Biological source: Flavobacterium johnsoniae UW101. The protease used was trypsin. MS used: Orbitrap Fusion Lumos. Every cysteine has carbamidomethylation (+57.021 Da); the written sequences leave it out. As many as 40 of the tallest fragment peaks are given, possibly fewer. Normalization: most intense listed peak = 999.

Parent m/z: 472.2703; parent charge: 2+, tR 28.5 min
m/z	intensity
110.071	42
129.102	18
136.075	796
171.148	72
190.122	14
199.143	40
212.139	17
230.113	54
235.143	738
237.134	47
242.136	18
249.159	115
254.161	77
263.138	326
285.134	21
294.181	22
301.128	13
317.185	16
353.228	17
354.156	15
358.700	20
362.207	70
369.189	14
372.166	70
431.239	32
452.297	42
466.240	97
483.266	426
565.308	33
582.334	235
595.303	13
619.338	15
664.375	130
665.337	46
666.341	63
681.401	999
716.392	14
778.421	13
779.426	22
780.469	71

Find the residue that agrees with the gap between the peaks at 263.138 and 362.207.
gap=99.069; residue=valine (V); residue mass=99.068

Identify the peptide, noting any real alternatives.
YVVVPRPN
Probability: 99%

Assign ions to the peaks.
136.075 imm Y
171.148 internal VV-CO
199.143 internal VV
230.113 y2
235.143 a2
242.136 y4^2+
254.161 internal PR
263.138 b2
353.228 internal VPR
362.207 b3
369.189 y3-NH3
452.297 internal VVPR
466.240 y4-NH3
483.266 y4
565.308 y5-NH3
582.334 y5
664.375 y6-NH3
681.401 y6
780.469 y7

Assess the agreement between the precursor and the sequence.
The theoretical value, m/z 472.2716, yields a relative error of -2.8 ppm.

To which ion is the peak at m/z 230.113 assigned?
m/z 230.113 is y2: the last 2 residues (PN), charge 1+.